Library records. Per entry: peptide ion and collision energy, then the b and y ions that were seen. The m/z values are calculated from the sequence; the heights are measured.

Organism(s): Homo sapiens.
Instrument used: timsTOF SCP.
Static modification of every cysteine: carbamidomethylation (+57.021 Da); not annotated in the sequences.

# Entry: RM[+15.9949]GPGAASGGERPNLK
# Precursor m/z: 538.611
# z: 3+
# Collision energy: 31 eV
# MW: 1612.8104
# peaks
* 407.233: 769 "y7²⁺"
* 435.743: 709 "y8²⁺"
* 479.259: 687 "y9²⁺"
* 515.240: 358 "b5"
* 572.270: 1000 "b12²⁺"
* 586.277: 149 "b6"
* 627.333: 784 "y13²⁺"
* 657.314: 440 "b7"
* 734.360: 552 "b15²⁺"
* 756.436: 202 "y6"
* 870.479: 709 "y8"

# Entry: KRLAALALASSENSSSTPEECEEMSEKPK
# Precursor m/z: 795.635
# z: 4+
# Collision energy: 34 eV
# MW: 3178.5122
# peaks
* 362.745: 1000 "b7²⁺"
* 372.261: 422 "y3"
* 419.287: 600 "b8²⁺"
* 454.806: 844 "b9²⁺"
* 498.322: 889 "b10²⁺"
* 540.362: 304 "b5"
* 606.359: 889 "b12²⁺"
* 653.446: 778 "b6"
* 706.896: 570 "b14²⁺"
* 719.376: 600 "y6"
* 724.483: 822 "b7"
* 746.818: 1000 "y12²⁺"
* 797.342: 763 "y13²⁺"
* 837.567: 607 "b8"
* 908.604: 319 "b9"
* 927.890: 622 "y16²⁺"
* 984.912: 481 "y17²⁺"
* 1136.465: 526 "y20²⁺"

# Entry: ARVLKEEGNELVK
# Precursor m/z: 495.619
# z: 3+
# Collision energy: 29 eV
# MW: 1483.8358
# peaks
* 228.146: 225 "b2"
* 246.181: 294 "y2"
* 327.214: 625 "b3"
* 349.221: 385 "b6²⁺"
* 359.265: 957 "y3"
* 394.711: 396 "y7²⁺"
* 413.743: 345 "b7²⁺"
* 440.298: 444 "b4"
* 442.253: 571 "b8²⁺"
* 459.232: 440 "y8²⁺"
* 488.308: 291 "y4"
* 499.275: 411 "b9²⁺"
* 563.796: 927 "b10²⁺"
* 568.393: 688 "b5"
* 602.351: 244 "y5"
* 620.338: 1000 "b11²⁺"
* 629.356: 334 "y11²⁺"
* 659.372: 585 "y6"
* 697.436: 102 "b6"
* 788.415: 258 "y7"
* 826.478: 167 "b7"
* 883.500: 222 "b8"
* 917.457: 309 "y8"
* 997.543: 102 "b9"
* 1045.552: 215 "y9"

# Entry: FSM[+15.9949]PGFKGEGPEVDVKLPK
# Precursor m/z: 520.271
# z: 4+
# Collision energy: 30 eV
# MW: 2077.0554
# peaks
* 244.166: 1000 "y2"
* 357.250: 250 "y3"
* 382.143: 521 "b3"
* 399.758: 693 "y7²⁺"
* 485.345: 157 "y4"
* 541.316: 921 "y10²⁺"
* 576.263: 664 "b11²⁺"
* 699.440: 64 "y6"
* 747.832: 550 "b14²⁺"
* 771.930: 379 "y14²⁺"
* 798.508: 514 "y7"
* 848.967: 686 "y16²⁺"

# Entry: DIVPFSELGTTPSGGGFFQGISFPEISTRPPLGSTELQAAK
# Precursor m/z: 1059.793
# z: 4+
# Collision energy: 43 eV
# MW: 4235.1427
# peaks
* 229.118: 759 "b2"
* 328.187: 911 "b3"
* 425.239: 482 "b4"
* 659.340: 696 "b6"
* 778.426: 902 "y15²⁺"
* 788.383: 500 "b7"
* 901.467: 268 "b8"
* 948.015: 688 "y18²⁺"
* 958.488: 500 "b9"
* 1021.549: 902 "y19²⁺"
* 1059.536: 589 "b10"
* 1065.066: 322 "y20²⁺"
* 1121.608: 884 "y21²⁺"
* 1150.118: 1000 "y22²⁺"
* 1214.148: 500 "y23²⁺"

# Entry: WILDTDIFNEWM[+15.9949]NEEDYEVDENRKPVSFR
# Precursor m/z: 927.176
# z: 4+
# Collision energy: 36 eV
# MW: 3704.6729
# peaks
* 300.171: 571 "b2"
* 413.255: 428 "b3"
* 528.282: 721 "b4"
* 605.341: 646 "y5"
* 629.329: 1000 "b5"
* 738.384: 190 "y12²⁺"
* 744.356: 544 "b6"
* 819.915: 728 "y13²⁺"
* 857.440: 503 "b7"
* 877.429: 605 "y14²⁺"
* 941.950: 333 "y15²⁺"
* 1006.471: 640 "y16²⁺"
* 1063.493: 749 "y17²⁺"
* 1137.011: 626 "y18²⁺"
* 1247.594: 163 "b10"

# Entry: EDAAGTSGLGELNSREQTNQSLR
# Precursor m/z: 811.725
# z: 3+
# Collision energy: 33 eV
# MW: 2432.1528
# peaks
* 316.114: 589 "b3"
* 545.220: 1000 "b6"
* 689.274: 509 "b8"
* 816.408: 589 "y14²⁺"
* 944.977: 393 "y17²⁺"
* 995.501: 564 "y18²⁺"

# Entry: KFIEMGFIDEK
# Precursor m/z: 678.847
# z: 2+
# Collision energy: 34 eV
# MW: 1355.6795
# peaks
* 276.171: 1000 "b2"
* 389.255: 213 "b3"
* 504.266: 156 "y4"
* 853.428: 308 "b7"
* 966.512: 308 "b8"
* 968.439: 327 "y8"
* 1081.523: 43 "y9"
* 1081.539: 474 "b9"
* 1210.581: 375 "b10"

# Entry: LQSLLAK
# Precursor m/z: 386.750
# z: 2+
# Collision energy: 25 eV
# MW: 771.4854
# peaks
* 218.150: 313 "y2"
* 242.150: 226 "b2"
* 329.182: 540 "b3"
* 331.234: 511 "y3"
* 442.266: 249 "b4"
* 444.318: 390 "y4"
* 531.350: 1000 "y5"
* 555.350: 25 "b5"
* 626.387: 59 "b6"
* 659.409: 678 "y6"

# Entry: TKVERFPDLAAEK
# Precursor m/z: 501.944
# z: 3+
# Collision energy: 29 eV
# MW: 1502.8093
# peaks
* 230.150: 196 "b2"
* 276.155: 176 "y2"
* 329.218: 255 "b3"
* 347.193: 168 "y3"
* 372.200: 248 "y7²⁺"
* 418.230: 280 "y4"
* 429.745: 347 "b7²⁺"
* 458.261: 273 "b4"
* 487.259: 240 "b8²⁺"
* 523.785: 369 "y9²⁺"
* 531.314: 168 "y5"
* 543.801: 158 "b9²⁺"
* 579.319: 198 "b10²⁺"
* 588.306: 381 "y10²⁺"
* 614.362: 176 "b5"
* 614.838: 132 "b11²⁺"
* 637.841: 1000 "y11²⁺"
* 646.341: 242 "y6"
* 679.359: 245 "b12²⁺"
* 701.888: 130 "y12²⁺"
* 743.393: 140 "y7"
* 761.430: 44 "b6"
* 858.483: 22 "b7"
* 890.462: 136 "y8"
* 973.510: 152 "b8"

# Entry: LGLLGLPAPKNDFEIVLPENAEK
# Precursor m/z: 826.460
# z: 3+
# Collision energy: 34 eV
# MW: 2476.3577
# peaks
* 284.197: 249 "b3"
* 344.169: 626 "y6²⁺"
* 347.193: 293 "y3"
* 397.281: 365 "b4"
* 450.245: 533 "y8²⁺"
* 454.302: 493 "b5"
* 461.235: 373 "y4"
* 506.787: 636 "y9²⁺"
* 567.386: 685 "b6"
* 571.309: 431 "y10²⁺"
* 590.278: 107 "y5"
* 595.351: 551 "b12²⁺"
* 664.439: 520 "b7"
* 668.885: 542 "b13²⁺"
* 687.331: 827 "y6"
* 733.406: 769 "b14²⁺"
* 735.476: 204 "b8"
* 789.948: 484 "b15²⁺"
* 800.415: 422 "y7"
* 839.482: 596 "b16²⁺"
* 871.952: 329 "y15²⁺"
* 896.024: 400 "b17²⁺"
* 899.483: 289 "y8"
* 955.997: 1000 "y17²⁺"
* 1012.539: 280 "y18²⁺"
* 1012.567: 164 "y9"
* 1041.049: 44 "y19²⁺"
* 1097.591: 489 "y20²⁺"
* 1141.610: 271 "y10"

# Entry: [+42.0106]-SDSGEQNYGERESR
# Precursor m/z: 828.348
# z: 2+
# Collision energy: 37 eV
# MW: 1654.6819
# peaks
* 262.151: 922 "y2"
* 332.109: 475 "b3"
* 391.194: 589 "y3"
* 518.173: 766 "b5"
* 547.295: 709 "y4"
* 646.231: 646 "b6"
* 733.359: 489 "y6"
* 760.274: 1000 "b7"
* 923.338: 262 "b8"
* 1010.465: 206 "y8"